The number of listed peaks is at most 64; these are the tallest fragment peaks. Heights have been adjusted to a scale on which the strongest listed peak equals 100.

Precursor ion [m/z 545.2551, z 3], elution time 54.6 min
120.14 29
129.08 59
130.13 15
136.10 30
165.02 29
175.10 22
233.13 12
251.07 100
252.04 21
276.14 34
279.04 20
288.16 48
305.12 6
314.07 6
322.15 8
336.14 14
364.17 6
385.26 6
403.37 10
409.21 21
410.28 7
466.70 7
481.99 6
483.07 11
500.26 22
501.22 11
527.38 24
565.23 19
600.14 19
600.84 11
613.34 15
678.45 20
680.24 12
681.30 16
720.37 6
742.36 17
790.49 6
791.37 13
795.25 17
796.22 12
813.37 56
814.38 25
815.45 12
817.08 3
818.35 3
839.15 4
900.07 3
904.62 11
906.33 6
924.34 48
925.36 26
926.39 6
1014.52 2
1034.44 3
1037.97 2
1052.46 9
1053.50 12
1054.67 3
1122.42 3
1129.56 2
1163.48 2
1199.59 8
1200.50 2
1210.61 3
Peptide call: DYGVFKEDDGVSFR, 99%
Intensity explained: 45%
Bonds covered: 11 of 13
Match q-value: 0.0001
Observed mass: 1632.743 Da
Residues the ladder does not order: D1-Y2, G10-V11
What each peak is:
251.07	a2
924.34	y8
136.10	imm. Y
120.14	imm. F
925.36	y8 iso1
175.10	y1
409.21	y3
279.04	b2
678.45	y12(2+)
565.23	y5
600.14	y10(2+)
795.25	y7
613.34	b11(2+)
336.14	b3
680.24	y6
1052.46	y9
1199.59	y10
322.15	y2
410.28	y3 iso1
906.33	y8-H2O
305.12	y2-NH3
1034.44	y9-H2O
1200.50	y10 iso1

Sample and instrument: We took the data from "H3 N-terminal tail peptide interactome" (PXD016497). This one is from Xenopus laevis. Conditions of this sample: material: egg extract; extract: biotinylated H3.3 N-terminal tail peptide pull-down, streptavidin beads. Cleavage enzyme: trypsin. Acquired on Orbitrap Fusion with HCD. Fragments were measured at unit resolution, so match them within 0.5 m/z.